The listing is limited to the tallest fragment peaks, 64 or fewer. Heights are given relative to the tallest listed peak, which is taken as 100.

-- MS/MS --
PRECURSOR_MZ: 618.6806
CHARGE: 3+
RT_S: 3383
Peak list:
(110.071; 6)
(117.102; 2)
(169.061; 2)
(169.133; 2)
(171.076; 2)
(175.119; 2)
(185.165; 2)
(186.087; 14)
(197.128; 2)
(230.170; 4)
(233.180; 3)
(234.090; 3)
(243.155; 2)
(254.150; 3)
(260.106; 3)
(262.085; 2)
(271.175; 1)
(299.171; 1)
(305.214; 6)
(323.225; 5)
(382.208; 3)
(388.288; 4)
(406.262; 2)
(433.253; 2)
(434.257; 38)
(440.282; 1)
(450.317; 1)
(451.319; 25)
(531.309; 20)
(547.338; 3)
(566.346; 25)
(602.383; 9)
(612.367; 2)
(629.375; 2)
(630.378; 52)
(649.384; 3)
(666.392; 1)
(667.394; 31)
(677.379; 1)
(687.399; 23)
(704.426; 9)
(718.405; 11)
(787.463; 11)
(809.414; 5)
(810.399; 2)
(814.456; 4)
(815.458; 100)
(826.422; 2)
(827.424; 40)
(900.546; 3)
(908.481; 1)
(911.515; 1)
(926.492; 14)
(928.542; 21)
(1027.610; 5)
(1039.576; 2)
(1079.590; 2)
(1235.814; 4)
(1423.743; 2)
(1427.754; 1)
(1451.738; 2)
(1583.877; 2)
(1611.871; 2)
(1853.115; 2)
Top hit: (+304.21)-EPVGQIVC(+57.02)TDK(+304.21)
How sure: 99%
Next best: none
Elemental formula: C68[13C]14H138N16[15N]4O25S
Precursor error: -0.8 ppm
Share of listed intensity explained: 84%
Bond coverage: 10 of 10
Observed mass: 1853.020 Da
Matched peaks: {"815.458": "b5", "630.378": "b3", "827.424": "y4", "434.257": "b1", "667.394": "y3", "566.346": "y2", "451.319": "y1", "687.399": "b4", "928.542": "b6", "531.309": "b2", "926.492": "y5", "186.087": "int(GQ)", "787.463": "a5", "602.383": "a3", "305.214": "intact tag", "809.414": "y4-H2O", "1027.610": "b7", "382.208": "int(PVGQ)", "649.384": "y3-H2O", "900.546": "a6", "254.150": "int(PVG)", "260.106": "int(VC(+57.02))", "234.090": "int(C(+57.02)T-CO)", "197.128": "int(PV)", "810.399": "y4-NH3", "612.367": "b3-H2O", "406.262": "a1", "262.085": "int(C(+57.02)T)", "169.133": "int(PV-CO)", "1039.576": "y6", "299.171": "int(GQI)", "908.481": "y5-H2O", "911.515": "b6-NH3"}

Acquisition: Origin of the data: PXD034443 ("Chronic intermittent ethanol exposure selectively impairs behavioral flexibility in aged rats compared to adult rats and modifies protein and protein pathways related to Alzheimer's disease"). The sample analysed here came from Rattus norvegicus. Conditions of this sample: material: hippocampus; time: aged (70 weeks old at start); tmt mix: ethanol gavage and water gavage rats; fraction: 23. Digestion was done with trypsin. For these measurements the instrument was Q Exactive HF.